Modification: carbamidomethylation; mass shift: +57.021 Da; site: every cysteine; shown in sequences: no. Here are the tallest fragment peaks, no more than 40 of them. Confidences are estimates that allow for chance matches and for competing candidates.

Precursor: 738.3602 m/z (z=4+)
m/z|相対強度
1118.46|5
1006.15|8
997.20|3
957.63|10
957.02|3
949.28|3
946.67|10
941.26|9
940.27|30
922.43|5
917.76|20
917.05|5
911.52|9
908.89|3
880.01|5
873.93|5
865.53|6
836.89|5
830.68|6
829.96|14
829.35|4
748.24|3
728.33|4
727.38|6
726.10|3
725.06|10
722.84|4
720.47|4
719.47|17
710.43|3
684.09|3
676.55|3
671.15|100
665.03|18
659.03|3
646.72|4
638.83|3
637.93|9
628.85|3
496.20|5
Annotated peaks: y4 (496.20) | y9 (1118.46) | y14^2 (829.96) | y15^2 +A (865.53) | y16^2 +S (908.89) | y17^2 +P (957.63) | y18^2 +P (1006.15) | y18^3 (671.15) | y25^3 (917.76) | y26^3 +S (946.67) | b9 (940.27) | b13^2 (646.72) | b18^2 (917.05) | y25-H2O^3 (911.52) | b9-H2O (922.43) | b13-H2O^2 (637.93) | b14-H2O^2 (719.47) | b9+i (941.26)
Top candidate: LSLEGDHSTPPSAYGSVK(+6)PYTNFDAER(+6) - 99%
Mods: a heavy SILAC label on K18 and a heavy SILAC label on R27
Formula: C117[13C]12H192N34O45
Error: -2.2 ppm
Matched intensity: 72%
Backbone bonds with an ion: 9 of 26
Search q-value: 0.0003
Source protein: Annexin A2 (Anxa2, P07356)
Residues: 11-37
Organism: Mus musculus
Neutral mass: 2949.412 Da
Residues whose order the peaks leave open: L3-T9, Y14-K18, P19-F23, D24-R27

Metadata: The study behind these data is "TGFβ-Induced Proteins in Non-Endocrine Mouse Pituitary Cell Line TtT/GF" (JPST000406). Derived from Mus musculus. The sample: strain: TtT/GF; material: cultured cells; silac mix: vehicle (light) and TGFβ (heavy); fraction: fraction 5. Proteolysis: trypsin. The mass spectrometer used for acquisition was LTQ Orbitrap. MS2 resolution: low (0.5 m/z tolerance).